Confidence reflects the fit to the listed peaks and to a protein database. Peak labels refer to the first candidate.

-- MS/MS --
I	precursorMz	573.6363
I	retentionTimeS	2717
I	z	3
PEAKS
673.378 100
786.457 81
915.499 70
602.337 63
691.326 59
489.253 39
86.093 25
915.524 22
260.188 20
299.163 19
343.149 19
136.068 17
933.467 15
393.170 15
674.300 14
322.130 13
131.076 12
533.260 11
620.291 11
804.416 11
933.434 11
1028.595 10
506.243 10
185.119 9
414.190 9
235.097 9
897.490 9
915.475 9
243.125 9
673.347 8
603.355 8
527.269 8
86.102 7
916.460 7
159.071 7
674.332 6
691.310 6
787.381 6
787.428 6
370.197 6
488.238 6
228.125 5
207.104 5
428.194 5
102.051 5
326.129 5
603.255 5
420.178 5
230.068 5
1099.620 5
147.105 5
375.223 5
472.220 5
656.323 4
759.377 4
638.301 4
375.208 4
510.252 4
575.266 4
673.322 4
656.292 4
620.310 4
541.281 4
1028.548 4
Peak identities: y3 = 375.223, y5 = 602.337, y6 = 673.378, y7 = 786.457, y8 = 915.524, y9 = 1028.595, y10 = 1099.620, b4 = 393.170, b6 = 620.310, b7 = 691.326, b8 = 804.416, b9 = 933.467, y8-H2O = 897.490, b5-H2O = 488.238, b7-H2O = 673.322, b7-NH3 = 674.300, b8-NH3 = 787.381, b9-H2O = 915.475, b10-H2O = 1028.548, Imm-L/I = 86.093
Best candidate: SAYALNALELALNDLK (confidence 0.90)
Elemental formula: C77H127N19O25 | Error: -22.1 ppm | Matched intensity: 51% | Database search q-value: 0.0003 | Residues the ladder does not order: S1-A4, L5-N6, L12-N13, D14-K16

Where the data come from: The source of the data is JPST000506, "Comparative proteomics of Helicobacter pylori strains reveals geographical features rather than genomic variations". Proteins were subjected to digestion with trypsin.